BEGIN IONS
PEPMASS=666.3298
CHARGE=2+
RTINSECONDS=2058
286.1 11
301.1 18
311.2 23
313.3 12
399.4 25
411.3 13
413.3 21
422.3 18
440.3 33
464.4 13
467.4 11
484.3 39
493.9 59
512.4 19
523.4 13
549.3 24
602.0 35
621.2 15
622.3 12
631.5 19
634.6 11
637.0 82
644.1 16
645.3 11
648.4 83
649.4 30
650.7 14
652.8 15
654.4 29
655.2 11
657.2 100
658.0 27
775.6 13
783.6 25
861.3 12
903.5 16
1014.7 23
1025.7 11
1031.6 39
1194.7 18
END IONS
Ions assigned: [(301.1, "b2"), (411.3, "b3-H2O"), (549.3, "y4"), (657.2, "precursor-H2O²⁺"), (775.6, "y6"), (783.6, "b6"), (903.5, "y7"), (1014.7, "y8-NH3"), (1025.7, "b8"), (1031.6, "y8"), (1194.7, "y9")]
Plausible peptides: {"HYQQLINQC(+57.02)K": "almost certain, 99%"}
Molecular formula: C57H90N18O17S
Order not shown by the fragments: N7-Q8, C9-K10

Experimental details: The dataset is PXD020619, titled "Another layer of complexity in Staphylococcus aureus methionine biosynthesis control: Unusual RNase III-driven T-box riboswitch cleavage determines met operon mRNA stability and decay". The sample was sourced from Staphylococcus aureus subsp. aureus str. Newman. The protease here was trypsin. Fragmentation by CID. The fragment scans are low resolution (about ±0.5 m/z).